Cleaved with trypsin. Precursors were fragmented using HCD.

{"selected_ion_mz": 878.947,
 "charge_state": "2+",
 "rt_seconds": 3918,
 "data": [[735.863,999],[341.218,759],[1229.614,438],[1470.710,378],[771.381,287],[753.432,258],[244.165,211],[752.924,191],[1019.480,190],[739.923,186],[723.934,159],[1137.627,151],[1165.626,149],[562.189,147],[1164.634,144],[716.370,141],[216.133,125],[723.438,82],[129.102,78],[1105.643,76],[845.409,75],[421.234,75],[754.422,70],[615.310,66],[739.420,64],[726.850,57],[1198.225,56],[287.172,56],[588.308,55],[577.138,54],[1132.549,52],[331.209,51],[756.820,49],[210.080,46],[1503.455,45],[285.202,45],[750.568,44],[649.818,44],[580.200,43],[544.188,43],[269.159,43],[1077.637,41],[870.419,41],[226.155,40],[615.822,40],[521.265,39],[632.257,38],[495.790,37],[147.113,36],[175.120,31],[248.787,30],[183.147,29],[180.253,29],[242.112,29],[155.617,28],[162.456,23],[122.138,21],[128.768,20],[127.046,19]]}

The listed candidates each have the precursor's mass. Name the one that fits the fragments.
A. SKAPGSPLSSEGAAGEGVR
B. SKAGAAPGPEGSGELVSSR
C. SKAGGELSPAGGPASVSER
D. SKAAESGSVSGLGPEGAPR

Which one? A, SKAPGSPLSSEGAAGEGVR.

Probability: 99%
Peaks accounted for:
mz,ion
175.120,y1
331.209,y3
588.308,y6
716.370,y8
845.409,y9
1019.480,y11
1132.549,y12
1229.614,y13
615.310,y13++
1470.710,y16
735.863,y16++
771.381,y17++
216.133,b2
287.172,b3
521.265,b11++
649.818,y14-H2O++
726.850,y16-H2O++
269.159,b3-H2O
870.419,precursor-NH3++
242.112,internal PGS